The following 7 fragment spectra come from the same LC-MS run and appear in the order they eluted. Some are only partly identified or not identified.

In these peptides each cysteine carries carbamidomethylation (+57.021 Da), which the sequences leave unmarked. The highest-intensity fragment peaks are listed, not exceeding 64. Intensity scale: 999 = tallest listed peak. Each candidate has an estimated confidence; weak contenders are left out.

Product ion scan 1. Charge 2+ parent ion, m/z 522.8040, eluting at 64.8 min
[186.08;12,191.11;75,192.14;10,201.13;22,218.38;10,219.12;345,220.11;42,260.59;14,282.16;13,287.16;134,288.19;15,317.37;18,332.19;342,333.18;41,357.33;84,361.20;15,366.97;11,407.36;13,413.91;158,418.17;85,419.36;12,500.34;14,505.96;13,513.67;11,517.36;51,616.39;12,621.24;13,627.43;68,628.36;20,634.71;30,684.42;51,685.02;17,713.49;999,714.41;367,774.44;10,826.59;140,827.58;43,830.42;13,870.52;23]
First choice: FALPVVGWR, probability 0.99
Formula: C52H77N13O10; Theoretical neutral mass: 1043.5916 Da; Intensity explained: 86%; Neutral mass: 1043.593 Da; Order taken from the database: F1-A2, P4-V5
Peak identities:
[186.08;12 <?>,191.11;75 <a2>,192.14;10 <?>,201.13;22 <b2-H2O>,218.38;10 <?>,219.12;345 <b2>,220.11;42 <?>,260.59;14 <?>,282.16;13 <?>,287.16;134 <?>,288.19;15 <?>,317.37;18 <?>,332.19;342 <b3>,333.18;41 <?>,357.33;84 <y6^2>,361.20;15 <y2>,366.97;11 <?>,407.36;13 <?>,413.91;158 <y7^2>,418.17;85 <y3>,419.36;12 <y3 M+1>,500.34;14 <?>,505.96;13 <?>,513.67;11 <?>,517.36;51 <y4>,616.39;12 <?>,621.24;13 <?>,627.43;68 <b6>,628.36;20 <b6 M+1>,634.71;30 <?>,684.42;51 <b7>,685.02;17 <?>,713.49;999 <y6>,714.41;367 <y6 M+1>,774.44;10 <?>,826.59;140 <y7>,827.58;43 <y7 M+1>,830.42;13 <?>,870.52;23 <b8>]

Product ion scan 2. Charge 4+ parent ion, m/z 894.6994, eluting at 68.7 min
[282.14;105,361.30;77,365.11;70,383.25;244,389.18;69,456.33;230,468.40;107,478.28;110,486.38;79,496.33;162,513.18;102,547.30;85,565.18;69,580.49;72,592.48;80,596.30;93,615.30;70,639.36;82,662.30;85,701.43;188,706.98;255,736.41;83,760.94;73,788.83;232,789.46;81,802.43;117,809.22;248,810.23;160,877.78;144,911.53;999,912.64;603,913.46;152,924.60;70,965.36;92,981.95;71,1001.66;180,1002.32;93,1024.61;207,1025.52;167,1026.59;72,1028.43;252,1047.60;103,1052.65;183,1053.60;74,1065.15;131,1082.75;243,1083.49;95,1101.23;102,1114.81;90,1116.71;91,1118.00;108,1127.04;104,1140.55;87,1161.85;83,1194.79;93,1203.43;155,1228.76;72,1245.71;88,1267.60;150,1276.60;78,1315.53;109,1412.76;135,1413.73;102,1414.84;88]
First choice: TPLAINSGSGFAFIDHTGDVYPSGFLPIHCGSIK, probability 0.90
Formula: C163H243N41O48S; Theoretical neutral mass: 3574.7555 Da; Intensity explained: 50%; Neutral mass: 3574.768 Da; Order taken from the database: T1-A4, N6-A12, F13-Y21, P22-S23, P27-I28, H29-K34
Peak identities:
[282.14;105 <?>,361.30;77 <?>,365.11;70 <b4-H2O>,383.25;244 <b4>,389.18;69 <?>,456.33;230 <y8^2>,468.40;107 <?>,478.28;110 <b5-H2O>,486.38;79 <?>,496.33;162 <b5>,513.18;102 <?>,547.30;85 <y5-NH3>,565.18;69 <?>,580.49;72 <?>,592.48;80 <?>,596.30;93 <?>,615.30;70 <?>,639.36;82 <?>,662.30;85 <?>,701.43;188 <y6>,706.98;255 <y13^2>,736.41;83 <b8-H2O>,760.94;73 <?>,788.83;232 <?>,789.46;81 <?>,802.43;117 <?>,809.22;248 <?>,810.23;160 <?>,877.78;144 <?>,911.53;999 <y8>,912.64;603 <y8 M+1>,913.46;152 <?>,924.60;70 <?>,965.36;92 <?>,981.95;71 <?>,1001.66;180 <?>,1002.32;93 <?>,1024.61;207 <y9>,1025.52;167 <y9 M+1>,1026.59;72 <?>,1028.43;252 <?>,1047.60;103 <?>,1052.65;183 <?>,1053.60;74 <?>,1065.15;131 <?>,1082.75;243 <b21^2>,1083.49;95 <?>,1101.23;102 <?>,1114.81;90 <?>,1116.71;91 <b12>,1118.00;108 <?>,1127.04;104 <?>,1140.55;87 <?>,1161.85;83 <?>,1194.79;93 <?>,1203.43;155 <b24^2>,1228.76;72 <y11>,1245.71;88 <b13-H2O>,1267.60;150 <b25-H2O^2>,1276.60;78 <b25^2>,1315.53;109 <?>,1412.76;135 <y13>,1413.73;102 <y13 M+1>,1414.84;88 <?>]

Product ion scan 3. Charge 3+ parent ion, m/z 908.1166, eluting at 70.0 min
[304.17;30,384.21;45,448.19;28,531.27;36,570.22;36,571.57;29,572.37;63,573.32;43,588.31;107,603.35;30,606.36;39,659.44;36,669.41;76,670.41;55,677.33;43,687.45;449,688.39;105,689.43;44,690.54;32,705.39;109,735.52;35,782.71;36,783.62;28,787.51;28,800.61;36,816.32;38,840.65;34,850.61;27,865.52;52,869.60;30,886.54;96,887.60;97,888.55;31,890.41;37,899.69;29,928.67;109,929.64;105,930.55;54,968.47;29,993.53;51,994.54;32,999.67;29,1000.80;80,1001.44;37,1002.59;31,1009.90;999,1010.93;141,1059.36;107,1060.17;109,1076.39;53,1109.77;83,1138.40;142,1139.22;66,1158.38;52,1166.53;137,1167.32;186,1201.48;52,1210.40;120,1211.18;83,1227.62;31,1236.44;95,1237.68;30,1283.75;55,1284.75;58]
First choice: VGFSGGTVPGWLGSHGPSELLDYAYR, probability 0.90
Formula: C125H180N32O37; Theoretical neutral mass: 2721.3187 Da; Intensity explained: 53%; Neutral mass: 2721.328 Da; Order taken from the database: V1-F3, P9-L20, Y23-R26
Peak identities:
[304.17;30 <b3>,384.21;45 <?>,448.19;28 <b5>,531.27;36 <?>,570.22;36 <?>,571.57;29 <?>,572.37;63 <y4>,573.32;43 <?>,588.31;107 <b7-H2O>,603.35;30 <?>,606.36;39 <b7>,659.44;36 <?>,669.41;76 <y5-H2O>,670.41;55 <?>,677.33;43 <?>,687.45;449 <y5>,688.39;105 <y5 M+1>,689.43;44 <?>,690.54;32 <?>,705.39;109 <b8>,735.52;35 <?>,782.71;36 <?>,783.62;28 <?>,787.51;28 <?>,800.61;36 <y6>,816.32;38 <?>,840.65;34 <?>,850.61;27 <?>,865.52;52 <?>,869.60;30 <?>,886.54;96 <?>,887.60;97 <?>,888.55;31 <?>,890.41;37 <?>,899.69;29 <?>,928.67;109 <?>,929.64;105 <?>,930.55;54 <?>,968.47;29 <?>,993.53;51 <?>,994.54;32 <?>,999.67;29 <?>,1000.80;80 <y18-H2O^2>,1001.44;37 <?>,1002.59;31 <?>,1009.90;999 <y18^2>,1010.93;141 <?>,1059.36;107 <y19^2>,1060.17;109 <?>,1076.39;53 <?>,1109.77;83 <y20^2>,1138.40;142 <y21^2>,1139.22;66 <?>,1158.38;52 <?>,1166.53;137 <y22^2>,1167.32;186 <?>,1201.48;52 <?>,1210.40;120 <y23^2>,1211.18;83 <?>,1227.62;31 <?>,1236.44;95 <?>,1237.68;30 <?>,1283.75;55 <?>,1284.75;58 <b14-H2O>]

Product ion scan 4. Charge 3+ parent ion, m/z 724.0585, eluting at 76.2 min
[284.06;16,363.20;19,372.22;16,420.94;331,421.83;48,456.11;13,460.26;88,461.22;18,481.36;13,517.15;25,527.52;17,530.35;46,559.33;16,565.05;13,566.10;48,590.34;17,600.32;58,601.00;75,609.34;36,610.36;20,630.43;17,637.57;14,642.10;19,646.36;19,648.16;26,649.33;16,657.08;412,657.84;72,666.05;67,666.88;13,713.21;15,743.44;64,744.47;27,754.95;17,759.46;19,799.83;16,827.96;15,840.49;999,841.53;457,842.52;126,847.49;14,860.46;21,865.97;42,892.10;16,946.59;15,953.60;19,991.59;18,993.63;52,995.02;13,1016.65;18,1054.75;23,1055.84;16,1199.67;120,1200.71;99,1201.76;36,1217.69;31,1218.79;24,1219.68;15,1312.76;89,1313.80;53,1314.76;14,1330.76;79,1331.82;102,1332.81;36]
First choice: AILGTDVFEIASLPPSVPGMR, probability 0.99
Formula: C98H160N24O29S; Theoretical neutral mass: 2169.1504 Da; Intensity explained: 74%; Neutral mass: 2169.154 Da; Order taken from the database: A1-I2, L3-I10, P15-V17, P18-R21
Peak identities:
[284.06;16 <?>,363.20;19 <?>,372.22;16 <?>,420.94;331 <y8^2>,421.83;48 <?>,456.11;13 <?>,460.26;88 <y4>,461.22;18 <y4 M+1>,481.36;13 <?>,517.15;25 <?>,527.52;17 <?>,530.35;46 <b10^2>,559.33;16 <?>,565.05;13 <?>,566.10;48 <b11^2>,590.34;17 <?>,600.32;58 <b12-H2O^2>,601.00;75 <?>,609.34;36 <b12^2>,610.36;20 <?>,630.43;17 <?>,637.57;14 <?>,642.10;19 <?>,646.36;19 <?>,648.16;26 <?>,649.33;16 <?>,657.08;412 <b13-H2O^2>,657.84;72 <?>,666.05;67 <b13^2>,666.88;13 <?>,713.21;15 <?>,743.44;64 <y7>,744.47;27 <y7 M+1>,754.95;17 <?>,759.46;19 <?>,799.83;16 <?>,827.96;15 <?>,840.49;999 <y8>,841.53;457 <y8 M+1>,842.52;126 <?>,847.49;14 <?>,860.46;21 <?>,865.97;42 <?>,892.10;16 <?>,946.59;15 <?>,953.60;19 <?>,991.59;18 <?>,993.63;52 <y19^2>,995.02;13 <?>,1016.65;18 <?>,1054.75;23 <?>,1055.84;16 <?>,1199.67;120 <b12-H2O>,1200.71;99 <b12-H2O M+1>,1201.76;36 <?>,1217.69;31 <b12>,1218.79;24 <b12 M+1>,1219.68;15 <?>,1312.76;89 <b13-H2O>,1313.80;53 <b13-H2O M+1>,1314.76;14 <?>,1330.76;79 <b13>,1331.82;102 <?>,1332.81;36 <?>]

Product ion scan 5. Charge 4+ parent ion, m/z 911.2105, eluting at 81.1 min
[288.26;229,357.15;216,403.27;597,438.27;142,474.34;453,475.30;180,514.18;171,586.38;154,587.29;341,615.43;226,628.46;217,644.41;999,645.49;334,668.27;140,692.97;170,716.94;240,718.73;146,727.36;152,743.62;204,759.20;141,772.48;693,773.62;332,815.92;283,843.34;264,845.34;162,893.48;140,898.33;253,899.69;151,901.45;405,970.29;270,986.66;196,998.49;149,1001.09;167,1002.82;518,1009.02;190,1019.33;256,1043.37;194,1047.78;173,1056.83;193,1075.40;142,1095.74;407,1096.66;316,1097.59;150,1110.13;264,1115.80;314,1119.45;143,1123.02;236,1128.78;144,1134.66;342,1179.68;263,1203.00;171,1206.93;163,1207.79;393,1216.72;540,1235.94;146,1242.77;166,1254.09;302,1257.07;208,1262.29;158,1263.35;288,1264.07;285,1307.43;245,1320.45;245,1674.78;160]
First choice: NGAISAIVPM(ox)VSHVDHTEHDGMVIITEQGIADLR, probability 0.50 / NGAISAIVPMVSHVDHTEHDGM(ox)VIITEQGIADLR, probability 0.40
These differ only in where the modification sits.
Neutral mass: 3640.813 Da
Peak identities, taking the likeliest candidate:
[288.26;229 <y2>,357.15;216 <?>,403.27;597 <y3>,438.27;142 <?>,474.34;453 <y4>,475.30;180 <y4 M+1>,514.18;171 <b6>,586.38;154 <?>,587.29;341 <y5>,615.43;226 <?>,628.46;217 <?>,644.41;999 <y6>,645.49;334 <y6 M+1>,668.27;140 <?>,692.97;170 <?>,716.94;240 <?>,718.73;146 <?>,727.36;152 <?>,743.62;204 <?>,759.20;141 <?>,772.48;693 <y7>,773.62;332 <y7 M+1>,815.92;283 <y15^2>,843.34;264 <b24^3>,845.34;162 <?>,893.48;140 <?>,898.33;253 <?>,899.69;151 <?>,901.45;405 <y8>,970.29;270 <?>,986.66;196 <?>,998.49;149 <?>,1001.09;167 <?>,1002.82;518 <y9>,1009.02;190 <?>,1019.33;256 <b29^3>,1043.37;194 <?>,1047.78;173 <?>,1056.83;193 <?>,1075.40;142 <?>,1095.74;407 <?>,1096.66;316 <?>,1097.59;150 <?>,1110.13;264 <?>,1115.80;314 <y10>,1119.45;143 <?>,1123.02;236 <?>,1128.78;144 <?>,1134.66;342 <?>,1179.68;263 <?>,1203.00;171 <?>,1206.93;163 <?>,1207.79;393 <b23^2>,1216.72;540 <?>,1235.94;146 <?>,1242.77;166 <?>,1254.09;302 <?>,1257.07;208 <?>,1262.29;158 <?>,1263.35;288 <?>,1264.07;285 <b24^2>,1307.43;245 <?>,1320.45;245 <?>,1674.78;160 <?>]

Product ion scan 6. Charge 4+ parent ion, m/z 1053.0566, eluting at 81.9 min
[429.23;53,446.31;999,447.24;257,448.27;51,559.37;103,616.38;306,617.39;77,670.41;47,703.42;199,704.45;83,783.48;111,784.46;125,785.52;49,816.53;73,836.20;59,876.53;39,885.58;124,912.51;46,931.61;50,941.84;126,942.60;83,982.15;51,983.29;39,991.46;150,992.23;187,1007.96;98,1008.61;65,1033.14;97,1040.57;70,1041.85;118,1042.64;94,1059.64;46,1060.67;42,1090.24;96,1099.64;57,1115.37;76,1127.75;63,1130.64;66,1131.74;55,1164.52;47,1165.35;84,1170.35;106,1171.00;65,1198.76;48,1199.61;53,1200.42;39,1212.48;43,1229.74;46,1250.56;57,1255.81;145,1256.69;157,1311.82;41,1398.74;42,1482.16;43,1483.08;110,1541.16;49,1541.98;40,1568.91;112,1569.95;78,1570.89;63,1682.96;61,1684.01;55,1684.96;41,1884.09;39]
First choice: SLMPQLLEQSPNALFVLVTNPCDVLTVVAQDISGLPSSR, probability 0.90
Formula: C185H306N48O59S2; Theoretical neutral mass: 4208.1861 Da; Intensity explained: 53%; Neutral mass: 4208.197 Da; Order taken from the database: S1-L6, P11-L17, P21-V27, P36-R39
Peak identities:
[429.23;53 <?>,446.31;999 <y4>,447.24;257 <y4 M+1>,448.27;51 <?>,559.37;103 <y5>,616.38;306 <y6>,617.39;77 <y6 M+1>,670.41;47 <b6>,703.42;199 <y7>,704.45;83 <y7 M+1>,783.48;111 <b7>,784.46;125 <?>,785.52;49 <?>,816.53;73 <y8>,836.20;59 <?>,876.53;39 <?>,885.58;124 <?>,912.51;46 <b8>,931.61;50 <y9>,941.84;126 <b17^2>,942.60;83 <?>,982.15;51 <?>,983.29;39 <?>,991.46;150 <?>,992.23;187 <?>,1007.96;98 <y19^2>,1008.61;65 <?>,1033.14;97 <?>,1040.57;70 <b9>,1041.85;118 <b19^2>,1042.64;94 <?>,1059.64;46 <y10>,1060.67;42 <?>,1090.24;96 <?>,1099.64;57 <a10>,1115.37;76 <y21^2>,1127.75;63 <b10>,1130.64;66 <y11>,1131.74;55 <y11 M+1>,1164.52;47 <y22^2>,1165.35;84 <?>,1170.35;106 <?>,1171.00;65 <?>,1198.76;48 <?>,1199.61;53 <?>,1200.42;39 <?>,1212.48;43 <?>,1229.74;46 <y12>,1250.56;57 <?>,1255.81;145 <?>,1256.69;157 <?>,1311.82;41 <y13-NH3>,1398.74;42 <?>,1482.16;43 <?>,1483.08;110 <?>,1541.16;49 <?>,1541.98;40 <?>,1568.91;112 <?>,1569.95;78 <?>,1570.89;63 <?>,1682.96;61 <?>,1684.01;55 <?>,1684.96;41 <?>,1884.09;39 <?>]

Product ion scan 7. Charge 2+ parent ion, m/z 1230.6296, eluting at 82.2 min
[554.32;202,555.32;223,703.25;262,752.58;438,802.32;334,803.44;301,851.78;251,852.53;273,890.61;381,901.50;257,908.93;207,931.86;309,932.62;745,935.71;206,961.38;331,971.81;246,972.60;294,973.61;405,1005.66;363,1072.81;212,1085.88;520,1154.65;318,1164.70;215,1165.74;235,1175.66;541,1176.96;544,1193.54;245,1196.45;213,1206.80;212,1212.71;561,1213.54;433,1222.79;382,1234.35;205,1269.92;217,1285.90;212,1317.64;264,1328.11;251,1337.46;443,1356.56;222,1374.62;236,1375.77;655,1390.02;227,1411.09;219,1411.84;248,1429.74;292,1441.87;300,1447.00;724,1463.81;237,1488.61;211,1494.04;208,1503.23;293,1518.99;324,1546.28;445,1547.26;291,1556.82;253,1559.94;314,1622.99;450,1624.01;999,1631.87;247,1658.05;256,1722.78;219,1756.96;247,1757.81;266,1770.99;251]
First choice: FLQPDIDIETLGVESGVWLSNK, probability 0.90
Formula: C112H174N26O36; Theoretical neutral mass: 2459.2584 Da; Intensity explained: 12%; Neutral mass: 2459.245 Da; Order taken from the database: F1-D7, E9-L11, G12-V13, G16-K22
Peak identities:
[554.32;202 <?>,555.32;223 <?>,703.25;262 <?>,752.58;438 <?>,802.32;334 <?>,803.44;301 <?>,851.78;251 <?>,852.53;273 <?>,890.61;381 <y8>,901.50;257 <?>,908.93;207 <?>,931.86;309 <?>,932.62;745 <?>,935.71;206 <?>,961.38;331 <?>,971.81;246 <?>,972.60;294 <?>,973.61;405 <?>,1005.66;363 <?>,1072.81;212 <?>,1085.88;520 <?>,1154.65;318 <b10-H2O>,1164.70;215 <?>,1165.74;235 <?>,1175.66;541 <y11>,1176.96;544 <?>,1193.54;245 <?>,1196.45;213 <?>,1206.80;212 <?>,1212.71;561 <?>,1213.54;433 <?>,1222.79;382 <?>,1234.35;205 <?>,1269.92;217 <?>,1285.90;212 <b11>,1317.64;264 <?>,1328.11;251 <?>,1337.46;443 <?>,1356.56;222 <?>,1374.62;236 <?>,1375.77;655 <?>,1390.02;227 <?>,1411.09;219 <?>,1411.84;248 <?>,1429.74;292 <?>,1441.87;300 <b13>,1447.00;724 <?>,1463.81;237 <?>,1488.61;211 <?>,1494.04;208 <?>,1503.23;293 <?>,1518.99;324 <y14>,1546.28;445 <?>,1547.26;291 <?>,1556.82;253 <?>,1559.94;314 <?>,1622.99;450 <?>,1624.01;999 <?>,1631.87;247 <y15>,1658.05;256 <b15>,1722.78;219 <?>,1756.96;247 <?>,1757.81;266 <?>,1770.99;251 <?>]

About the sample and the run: The sample comes from Cutibacterium granulosum DSM 20700. Protein digestion was performed with trypsin. MS instrument: Orbitrap Fusion Lumos | fragmentation: CID. Expect fragment mass errors of up to 0.5 m/z.